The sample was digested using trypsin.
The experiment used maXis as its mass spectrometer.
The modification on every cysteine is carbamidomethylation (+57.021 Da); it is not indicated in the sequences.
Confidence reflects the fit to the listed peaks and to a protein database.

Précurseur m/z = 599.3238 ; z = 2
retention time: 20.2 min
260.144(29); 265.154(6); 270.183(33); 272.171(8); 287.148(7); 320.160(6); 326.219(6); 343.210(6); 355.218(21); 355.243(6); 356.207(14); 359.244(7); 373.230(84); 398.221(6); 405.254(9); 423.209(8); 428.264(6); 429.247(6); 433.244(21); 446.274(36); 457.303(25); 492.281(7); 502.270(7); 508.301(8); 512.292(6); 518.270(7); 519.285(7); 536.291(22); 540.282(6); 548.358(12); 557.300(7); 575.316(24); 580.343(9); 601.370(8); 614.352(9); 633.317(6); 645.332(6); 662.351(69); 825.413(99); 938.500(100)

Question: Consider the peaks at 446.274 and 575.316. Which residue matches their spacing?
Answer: That is a gap of 129.042, so it matches glutamate (E) (residue mass 129.043).

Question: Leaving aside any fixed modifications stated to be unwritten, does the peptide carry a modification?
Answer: No, none to report.

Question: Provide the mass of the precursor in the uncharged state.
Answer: 1196.633 Da, i.e. (m/z − 1.00728) × 2.

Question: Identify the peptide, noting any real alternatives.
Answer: MKLYSESLAR
Confidence: 99%
Lower-ranked matches: n/a

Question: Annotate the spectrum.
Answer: y3 at 359.244, y4 at 446.274, y5 at 575.316, y6 at 662.351, y7 at 825.413, y8 at 938.500, b2 at 260.144, b3 at 373.230, b4 at 536.291, y4-H2O at 428.264, y4-NH3 at 429.247, b3-H2O at 355.218, a4 at 508.301, internal-KLY at 405.254, internal-KLYS at 492.281

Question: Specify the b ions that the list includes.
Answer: b2, b3 and b4.